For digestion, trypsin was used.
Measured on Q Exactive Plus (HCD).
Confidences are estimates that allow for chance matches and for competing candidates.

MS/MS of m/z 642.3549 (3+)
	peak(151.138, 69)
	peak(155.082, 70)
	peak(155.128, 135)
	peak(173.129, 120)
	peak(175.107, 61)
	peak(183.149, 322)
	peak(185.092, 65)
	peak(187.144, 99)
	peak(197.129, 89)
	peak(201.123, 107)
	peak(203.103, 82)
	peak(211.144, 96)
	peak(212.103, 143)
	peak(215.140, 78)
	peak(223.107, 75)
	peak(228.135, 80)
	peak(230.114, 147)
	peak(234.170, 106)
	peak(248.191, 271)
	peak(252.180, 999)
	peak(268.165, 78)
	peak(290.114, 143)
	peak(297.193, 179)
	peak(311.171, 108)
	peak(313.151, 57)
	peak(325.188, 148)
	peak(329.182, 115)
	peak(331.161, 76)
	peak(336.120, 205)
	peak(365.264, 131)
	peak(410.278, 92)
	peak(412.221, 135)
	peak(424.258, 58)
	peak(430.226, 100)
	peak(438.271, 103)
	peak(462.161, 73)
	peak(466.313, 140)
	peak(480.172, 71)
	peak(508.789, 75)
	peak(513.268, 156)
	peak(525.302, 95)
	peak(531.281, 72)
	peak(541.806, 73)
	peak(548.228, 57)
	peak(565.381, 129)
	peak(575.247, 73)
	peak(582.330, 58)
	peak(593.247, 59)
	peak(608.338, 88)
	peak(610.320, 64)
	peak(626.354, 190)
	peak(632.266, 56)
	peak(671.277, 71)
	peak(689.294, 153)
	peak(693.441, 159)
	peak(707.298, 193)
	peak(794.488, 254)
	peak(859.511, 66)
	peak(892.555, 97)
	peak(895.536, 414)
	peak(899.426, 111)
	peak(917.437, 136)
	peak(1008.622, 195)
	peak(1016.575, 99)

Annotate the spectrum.
155.13 → y1 +K(+8)
252.18 → y2 +P
365.26 → y3 +I
466.31 → y4 +T
565.38 → y5 +V
693.44 → y6 +Q
794.49 → y7 +T
895.54 → y8 +T
1008.62 → y9 +I
480.17 → b5
707.30 → b8 +LGG
917.44 → b10 +PI
234.17 → y2-H2O
290.11 → b3-H2O
462.16 → b5-H2O
575.25 → b6-H2O
632.27 → b7-H2O
689.29 → b8-H2O
899.43 → b10-H2O
155.08 → internal-GP
173.13 → internal-VT-CO
175.11 → internal-TT-CO
183.15 → internal-PI-CO
185.09 → internal-TT-H2O
187.14 → internal-IT-CO
197.13 → internal-IT-H2O
201.12 → internal-VT
203.10 → internal-TT
211.14 → internal-PI
212.10 → internal-GGP
215.14 → internal-IT
228.14 → internal-QV
230.11 → internal-TQ
268.17 → internal-GPI
311.17 → internal-TQV-H2O
313.15 → internal-TTQ-H2O
325.19 → internal-LGGP
329.18 → internal-TQV
331.16 → internal-TTQ
336.12 → internal-YGD

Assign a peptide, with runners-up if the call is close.
GSYGDLGGPIITTQVTIPK(+8)
Assignment confidence: firm, 99%